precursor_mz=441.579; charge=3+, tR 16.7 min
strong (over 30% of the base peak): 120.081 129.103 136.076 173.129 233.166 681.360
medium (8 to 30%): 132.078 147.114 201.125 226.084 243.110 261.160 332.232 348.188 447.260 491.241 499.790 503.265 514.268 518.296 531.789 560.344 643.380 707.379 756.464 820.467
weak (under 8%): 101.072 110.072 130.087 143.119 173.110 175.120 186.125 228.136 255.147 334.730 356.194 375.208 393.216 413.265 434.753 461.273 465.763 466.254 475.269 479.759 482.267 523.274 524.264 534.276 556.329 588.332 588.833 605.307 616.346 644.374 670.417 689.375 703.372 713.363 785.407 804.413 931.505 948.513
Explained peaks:
- 147.114: y1 +K
- 332.232: y3 +GK
- 447.260: y4 +D
- 560.344: y5 +L
- 707.379: y6 +M(ox)
- 820.467: y7 +I
- 531.789: y9^2 +NQ
- 588.332: y10^2 +I
- 261.160: b2 +FI
- 375.208: b3 +N
- 503.265: b4 +Q
- 616.346: b5 +I
- 129.103: y1-H2O
- 130.087: y1-NH3
- 643.380: y6-CH4SO
- 689.375: y6-H2O
- 756.464: y7-CH4SO
- 931.505: y8-NH3
- 465.763: y8-H2O^2
- 466.254: y8-NH3^2
- 499.790: y9-CH4SO^2
- 523.274: y9-NH3^2
- 556.329: y10-CH4SO^2
- 233.166: a2
- 475.269: a4
- 356.194: int. INQ
- 101.072: immonium Q
- 120.081: immonium F
- 588.833: y10^2 13C
Interpretation: FINQIM(ox)LDGKK (firm, 99%)
Formula: C59H99N15O17S
Theoretical neutral mass: 1321.7064 Da
Matched intensity: 49%
Cleavages seen: 9 of 10
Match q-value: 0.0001
Likely co-fragmented peptide: SLYGLGGSK [z=2] - b2 201.125, y4 348.188, y5 461.273, y6 518.296, y7 681.360

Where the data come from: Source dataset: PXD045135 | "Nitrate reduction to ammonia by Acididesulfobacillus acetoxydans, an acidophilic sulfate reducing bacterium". The sample under study is from Acididesulfobacillus acetoxydans. Conditions of this sample: strain: DSM 29876; material: cells; medium: anoxic basal medium with glycerol and yeast extract; time: mid-exponential phase; treatment: nitrate as electron acceptor (20 mM nitrate). For digestion, trypsin was used. Mass spectrometer: Orbitrap Exploris 480. Fragmentation method: HCD.